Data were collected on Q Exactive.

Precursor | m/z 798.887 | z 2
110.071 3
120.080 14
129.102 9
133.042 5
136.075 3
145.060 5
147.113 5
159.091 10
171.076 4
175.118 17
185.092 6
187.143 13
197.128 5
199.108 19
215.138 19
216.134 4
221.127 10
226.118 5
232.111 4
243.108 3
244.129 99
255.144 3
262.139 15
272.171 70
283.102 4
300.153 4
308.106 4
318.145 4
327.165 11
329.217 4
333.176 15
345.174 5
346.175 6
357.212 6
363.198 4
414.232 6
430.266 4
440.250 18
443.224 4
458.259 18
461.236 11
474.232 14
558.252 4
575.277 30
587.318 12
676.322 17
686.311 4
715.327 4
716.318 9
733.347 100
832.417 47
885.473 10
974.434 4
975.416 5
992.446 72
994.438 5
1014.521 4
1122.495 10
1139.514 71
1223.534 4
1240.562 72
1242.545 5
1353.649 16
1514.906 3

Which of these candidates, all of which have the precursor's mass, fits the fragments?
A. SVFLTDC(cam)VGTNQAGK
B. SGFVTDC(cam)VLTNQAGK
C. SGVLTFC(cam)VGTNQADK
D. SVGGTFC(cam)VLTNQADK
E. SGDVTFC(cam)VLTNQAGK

Answer: C (SGVLTFC(cam)VGTNQADK). Matched fragment ions of the b and y series: 1 for A, 2 for B, 16 for C, 8 for D and 2 for E.

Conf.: confident, 99%
Marked peaks: y(1) at 147.11; y(2) at 262.14; y(3) at 333.18; y(4) at 461.24; y(5) at 575.28; y(6) at 676.32; y(7) at 733.35; y(8) at 832.42; y(9) at 992.45; y(10) at 1139.51; y(11) at 1240.56; y(12) at 1353.65; b(2) at 145.06; b(3) at 244.13; b(4) at 357.21; b(5) at 458.26; y(1)-H2O at 129.10; y(4)-H2O at 443.22; y(5)-NH3 at 558.25; y(7)-H2O at 715.33; y(7)-NH3 at 716.32; y(9)-H2O at 974.43; y(9)-NH3 at 975.42; y(10)-NH3 at 1122.50; y(11)-NH3 at 1223.53; b(3)-H2O at 226.12; b(5)-H2O at 440.25; b(6)-H2O at 587.32; a(3) at 216.13; a(4) at 329.22; a(5) at 430.27; internal LT-CO at 187.14; internal LT-H2O at 197.13; internal LT at 215.14; internal NQ at 243.11; internal FC(cam) at 308.11; imm F at 120.08; imm C(cam) at 133.04